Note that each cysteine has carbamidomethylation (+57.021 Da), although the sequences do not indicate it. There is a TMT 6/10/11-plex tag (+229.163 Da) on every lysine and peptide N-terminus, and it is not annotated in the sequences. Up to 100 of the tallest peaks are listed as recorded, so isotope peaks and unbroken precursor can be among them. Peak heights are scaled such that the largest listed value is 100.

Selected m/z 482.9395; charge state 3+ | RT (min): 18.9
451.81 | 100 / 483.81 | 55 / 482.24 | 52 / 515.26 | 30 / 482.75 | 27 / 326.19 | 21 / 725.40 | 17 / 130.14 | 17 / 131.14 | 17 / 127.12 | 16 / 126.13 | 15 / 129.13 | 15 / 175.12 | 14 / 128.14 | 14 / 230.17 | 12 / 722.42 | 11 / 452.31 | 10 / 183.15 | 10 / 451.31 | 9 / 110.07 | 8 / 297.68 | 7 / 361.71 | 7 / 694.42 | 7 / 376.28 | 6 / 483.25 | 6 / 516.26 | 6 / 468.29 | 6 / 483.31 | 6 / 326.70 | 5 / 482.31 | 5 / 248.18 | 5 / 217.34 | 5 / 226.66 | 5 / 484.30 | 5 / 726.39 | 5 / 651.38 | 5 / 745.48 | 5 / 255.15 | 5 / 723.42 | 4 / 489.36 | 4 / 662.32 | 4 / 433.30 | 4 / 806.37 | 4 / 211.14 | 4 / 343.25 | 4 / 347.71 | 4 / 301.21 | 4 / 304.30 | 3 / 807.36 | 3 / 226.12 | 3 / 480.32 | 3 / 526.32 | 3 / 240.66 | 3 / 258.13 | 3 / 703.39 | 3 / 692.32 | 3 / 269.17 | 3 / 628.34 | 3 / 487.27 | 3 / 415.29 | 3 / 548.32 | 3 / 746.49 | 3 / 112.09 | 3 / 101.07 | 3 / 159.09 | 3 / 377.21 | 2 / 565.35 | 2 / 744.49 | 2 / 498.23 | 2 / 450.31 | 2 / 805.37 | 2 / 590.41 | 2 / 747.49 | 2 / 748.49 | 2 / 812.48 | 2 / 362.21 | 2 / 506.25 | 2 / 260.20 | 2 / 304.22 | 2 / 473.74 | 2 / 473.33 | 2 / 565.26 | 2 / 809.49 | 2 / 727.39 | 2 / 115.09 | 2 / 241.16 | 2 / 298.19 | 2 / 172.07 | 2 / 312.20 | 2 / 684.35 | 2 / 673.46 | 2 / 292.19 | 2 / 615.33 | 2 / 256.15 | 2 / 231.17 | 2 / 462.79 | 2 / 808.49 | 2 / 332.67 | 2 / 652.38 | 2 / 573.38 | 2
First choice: LHGGGAPLPQDR
Confidence: 0.99
Modifications: only the fixed ones; Theoretical neutral mass: 1445.7942 Da; Explained intensity: 40%; Protein's organism: Rattus norvegicus; Neutral mass: 1445.797 Da
Peaks accounted for:
- Q immonium, 101.07
- H immonium, 110.07
- R-NH3 immonium, 112.09
- reporter, 126.13
- reporter, 127.12
- reporter, 128.14
- reporter, 129.13
- reporter, 130.14
- reporter, 131.14
- GGG internal, 172.07
- y1, 175.12
- GAP internal, 226.12
- cleaved tag, 230.17
- cleaved tag iso1, 231.17
- b2²⁺, 240.66
- b2²⁺ iso1, 241.16
- y4²⁺, 258.13
- b3²⁺, 269.17
- b4²⁺, 297.68
- b4²⁺ iso1, 298.19
- b5²⁺, 326.19
- b5²⁺ iso1, 326.70
- b1, 343.25
- b6²⁺, 361.71
- b6²⁺ iso1, 362.21
- b2, 480.32
- y4-NH3, 498.23
- y4, 515.26
- y5, 628.34
- b5, 651.38
- b5 iso1, 652.38
- a6, 694.42
- b6, 722.42
- b6 iso1, 723.42
- y6, 725.40
- y6 iso1, 726.39
- y6 iso2, 727.39

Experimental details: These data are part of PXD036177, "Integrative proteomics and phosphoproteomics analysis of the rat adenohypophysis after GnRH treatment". Sample from Rattus norvegicus. Cleavage enzyme: trypsin. Acquisition details: instrument Q Exactive HF, fragmentation HCD.